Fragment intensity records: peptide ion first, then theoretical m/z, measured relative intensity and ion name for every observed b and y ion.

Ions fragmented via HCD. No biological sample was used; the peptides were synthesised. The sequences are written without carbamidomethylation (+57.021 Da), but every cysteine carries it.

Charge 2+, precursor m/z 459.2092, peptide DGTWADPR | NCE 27
173.056 2 b2
175.119 2 y1
272.172 100 y2
274.103 7 b3
322.661 3 y5^2+
387.199 3 y3
458.236 12 y4
644.315 20 y5
745.363 1 y6

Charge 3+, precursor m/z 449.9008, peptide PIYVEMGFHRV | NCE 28
118.086 7 y1
206.127 10 y3^2+
211.144 29 b2
274.187 12 y2
279.661 9 y4^2+
308.172 12 y5^2+
373.692 20 y6^2+
374.207 31 b3
411.246 39 y3
438.213 17 y7^2+
473.276 16 b4
487.747 26 y8^2+
558.315 23 y4
569.279 50 y9^2+
602.318 23 b5
615.336 100 y5
625.821 14 y10^2+
746.377 60 y6
875.419 96 y7
974.488 32 y8
1137.551 7 y9

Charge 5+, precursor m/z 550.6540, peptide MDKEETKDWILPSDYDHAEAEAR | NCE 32
175.119 7 y1
246.156 26 y2
247.075 5 b2
375.170 1 b3
375.199 2 y3
392.191 14 y7^2+
446.236 11 y4
449.704 5 y8^2+
454.197 32 y12^3+
489.216 3 b8^2+
504.212 5 b4
531.236 13 y9^2+
575.278 17 y5
582.255 17 b9^2+
588.749 18 y10^2+
632.265 43 y11^2+
633.255 15 b5
638.798 25 b10^2+
646.315 25 y6
680.792 100 y12^2+
695.340 3 b11^2+
734.303 4 b6
737.334 2 y13^2+
783.374 17 y7
862.398 3 b7
898.401 7 y8
977.424 4 b8
1061.465 4 y9
1163.504 2 b9
1176.492 2 y10
1263.524 3 y11

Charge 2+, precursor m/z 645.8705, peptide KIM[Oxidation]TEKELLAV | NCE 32
118.086 22 y1
189.123 59 y2
242.186 16 b2
302.207 12 y3
389.222 29 b3
438.728 31 b7^2+
490.269 8 b4
495.270 100 b8^2+
551.812 55 b9^2+
587.331 37 b10^2+
619.312 43 b5
747.407 26 b6
801.472 6 y7
876.450 40 b7
902.519 9 y8
989.534 49 b8
1049.555 15 y9
1102.618 27 b9
1162.639 7 y10

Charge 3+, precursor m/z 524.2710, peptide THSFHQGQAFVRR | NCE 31
175.119 6 y1
239.114 36 b2
326.146 4 b3
417.241 2 y7^2+
481.270 5 y8^2+
549.799 11 y9^2+
623.334 21 y10^2+
666.850 100 y11^2+
735.379 2 y12^2+

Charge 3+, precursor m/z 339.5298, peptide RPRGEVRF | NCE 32
166.086 17 y1
205.635 15 b3^2+
234.146 3 b4^2+
254.161 47 b2
298.667 65 b5^2+
322.187 11 y2
348.201 37 b6^2+
382.214 5 y6^2+
421.256 64 y3
430.741 100 y7^2+
550.298 11 y4
607.320 38 y5
695.395 4 b6